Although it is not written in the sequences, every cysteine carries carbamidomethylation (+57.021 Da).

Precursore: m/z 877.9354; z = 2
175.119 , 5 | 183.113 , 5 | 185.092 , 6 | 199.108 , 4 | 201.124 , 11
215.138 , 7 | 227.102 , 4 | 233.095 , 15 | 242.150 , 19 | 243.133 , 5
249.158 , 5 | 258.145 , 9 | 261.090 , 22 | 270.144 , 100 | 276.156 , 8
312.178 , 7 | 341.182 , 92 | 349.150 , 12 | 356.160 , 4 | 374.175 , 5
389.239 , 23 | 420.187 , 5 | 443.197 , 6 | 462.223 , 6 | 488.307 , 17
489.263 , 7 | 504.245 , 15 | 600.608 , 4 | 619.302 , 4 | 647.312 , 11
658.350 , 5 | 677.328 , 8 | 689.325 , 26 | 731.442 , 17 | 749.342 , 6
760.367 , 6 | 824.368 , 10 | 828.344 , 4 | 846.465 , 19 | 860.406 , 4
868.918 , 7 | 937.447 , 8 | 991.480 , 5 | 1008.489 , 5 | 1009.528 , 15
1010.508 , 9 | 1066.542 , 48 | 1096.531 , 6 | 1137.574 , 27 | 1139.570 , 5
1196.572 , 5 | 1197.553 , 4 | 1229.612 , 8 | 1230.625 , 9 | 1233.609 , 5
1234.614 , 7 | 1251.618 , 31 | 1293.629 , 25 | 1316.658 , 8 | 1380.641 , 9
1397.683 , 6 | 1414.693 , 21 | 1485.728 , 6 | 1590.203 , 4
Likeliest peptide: [Formyl]-QIAYNAGYDGSVVLEK
Confidence: 90%
Formula: C78H119N19O27; Precursor mass error: +2.3 ppm; Explained intensity: 63%; Bonds covered: 10 of 15; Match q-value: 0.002; Species: Aquifex aeolicus; Neutral mass: 1753.856 Da
Matched peaks:
175.119 , 5 "?" | 183.113 , 5 "?" | 185.092 , 6 "?" | 199.108 , 4 "?" | 201.124 , 11 "?"
215.138 , 7 "LE-CO internal" | 227.102 , 4 "?" | 233.095 , 15 "?" | 242.150 , 19 "a2+" | 243.133 , 5 "LE internal"
249.158 , 5 "?" | 258.145 , 9 "y2-H2O+" | 261.090 , 22 "?" | 270.144 , 100 "b2+" | 276.156 , 8 "y2+"
312.178 , 7 "?" | 341.182 , 92 "b3+" | 349.150 , 12 "AYN internal" | 356.160 , 4 "?" | 374.175 , 5 "?"
389.239 , 23 "y3+" | 420.187 , 5 "AYNA internal" | 443.197 , 6 "?" | 462.223 , 6 "?" | 488.307 , 17 "y4+"
489.263 , 7 "?" | 504.245 , 15 "b4+" | 600.608 , 4 "?" | 619.302 , 4 "?" | 647.312 , 11 "?"
658.350 , 5 "?" | 677.328 , 8 "?" | 689.325 , 26 "b6+" | 731.442 , 17 "?" | 749.342 , 6 "?"
760.367 , 6 "?" | 824.368 , 10 "?" | 828.344 , 4 "?" | 846.465 , 19 "y8+" | 860.406 , 4 "?"
868.918 , 7 "p-H2O++" | 937.447 , 8 "?" | 991.480 , 5 "?" | 1008.489 , 5 "?" | 1009.528 , 15 "y9+"
1010.508 , 9 "?" | 1066.542 , 48 "y10+" | 1096.531 , 6 "?" | 1137.574 , 27 "y11+" | 1139.570 , 5 "?"
1196.572 , 5 "?" | 1197.553 , 4 "?" | 1229.612 , 8 "?" | 1230.625 , 9 "?" | 1233.609 , 5 "y12-H2O+"
1234.614 , 7 "y12-H2O+ isotope" | 1251.618 , 31 "y12+" | 1293.629 , 25 "?" | 1316.658 , 8 "?" | 1380.641 , 9 "?"
1397.683 , 6 "?" | 1414.693 , 21 "y13+" | 1485.728 , 6 "y14+" | 1590.203 , 4 "?"

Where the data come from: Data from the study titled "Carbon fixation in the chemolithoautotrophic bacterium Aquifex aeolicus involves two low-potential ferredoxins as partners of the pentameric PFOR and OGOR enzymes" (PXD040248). Species: Aquifex aeolicus. Sample details: strain: VF5; material: cells; medium: SME mineral medium with thiosulfate under H2/CO2; time: late exponential phase; extract: total protein extract (5% SDS), S-Trap digestion. The peptides come from proteins digested with trypsin. Precursors were fragmented using HCD; instrument: Q Exactive.